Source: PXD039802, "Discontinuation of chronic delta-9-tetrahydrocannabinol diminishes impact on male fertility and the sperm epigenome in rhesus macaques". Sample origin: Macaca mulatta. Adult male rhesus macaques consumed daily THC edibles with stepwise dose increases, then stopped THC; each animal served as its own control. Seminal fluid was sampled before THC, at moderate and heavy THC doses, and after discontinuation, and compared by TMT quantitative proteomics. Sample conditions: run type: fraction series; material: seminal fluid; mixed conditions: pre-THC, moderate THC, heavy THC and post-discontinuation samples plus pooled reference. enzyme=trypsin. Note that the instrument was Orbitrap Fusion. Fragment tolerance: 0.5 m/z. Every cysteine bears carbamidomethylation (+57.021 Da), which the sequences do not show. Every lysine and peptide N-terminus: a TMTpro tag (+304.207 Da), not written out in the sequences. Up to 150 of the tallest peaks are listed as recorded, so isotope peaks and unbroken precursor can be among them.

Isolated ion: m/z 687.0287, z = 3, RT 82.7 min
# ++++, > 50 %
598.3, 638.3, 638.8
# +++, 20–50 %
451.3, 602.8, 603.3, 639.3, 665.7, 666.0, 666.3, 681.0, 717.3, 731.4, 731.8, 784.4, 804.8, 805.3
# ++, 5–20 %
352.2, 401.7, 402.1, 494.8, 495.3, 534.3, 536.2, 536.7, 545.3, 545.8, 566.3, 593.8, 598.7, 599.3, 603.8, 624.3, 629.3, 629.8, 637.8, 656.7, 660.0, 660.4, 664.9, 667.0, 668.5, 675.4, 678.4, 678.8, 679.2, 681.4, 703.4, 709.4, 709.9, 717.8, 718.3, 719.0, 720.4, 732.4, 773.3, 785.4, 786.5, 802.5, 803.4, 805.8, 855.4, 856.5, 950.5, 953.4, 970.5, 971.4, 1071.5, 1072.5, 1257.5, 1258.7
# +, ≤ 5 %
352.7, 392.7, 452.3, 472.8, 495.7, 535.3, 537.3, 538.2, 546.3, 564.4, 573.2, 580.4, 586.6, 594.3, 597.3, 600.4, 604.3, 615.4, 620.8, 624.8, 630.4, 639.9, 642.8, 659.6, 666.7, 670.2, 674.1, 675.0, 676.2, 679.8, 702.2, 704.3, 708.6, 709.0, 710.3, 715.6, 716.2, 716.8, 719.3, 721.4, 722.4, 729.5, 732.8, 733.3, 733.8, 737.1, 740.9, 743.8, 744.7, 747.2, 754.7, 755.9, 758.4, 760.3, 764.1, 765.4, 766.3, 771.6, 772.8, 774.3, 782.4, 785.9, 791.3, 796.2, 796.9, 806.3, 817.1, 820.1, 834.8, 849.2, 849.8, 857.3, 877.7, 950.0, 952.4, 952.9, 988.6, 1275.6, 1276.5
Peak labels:
451.3  y_1
598.3  y_2
784.4  y_3
855.4  y_4
970.5  y_5
1071.5  y_6
1257.5  y_7
566.3  b_2
703.4  b_3
352.2  b_3++
802.5  b_4
401.7  b_4++
988.6  b_5
494.8  b_5++
545.3  b_6++
602.8  b_7++
1275.6  b_8
638.3  b_8++
731.4  b_9++
804.8  b_10++
675.4  a_3
536.2  y_6++ or b_6-H2O++
629.3  y_7++ or b_8-H2O++
681.0  precursor-H2O+++
452.3  y_1 iso1
704.3  b_3 iso1
803.4  b_4 iso1
856.5  y_4 iso1
1258.7  y_7 iso1
1276.5  b_8 iso1
Proposed peptides:
1. NFHVWTDAWM(ox)K - 99%
PTMs: oxidation on M10
Formula: C84[13C]14H141N19[15N]4O23S
Matched intensity: 42%
Cleavages seen: 9 of 10
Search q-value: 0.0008
Measured neutral mass: 2058.064 Da
Peptide ends: one end was not made by the enzyme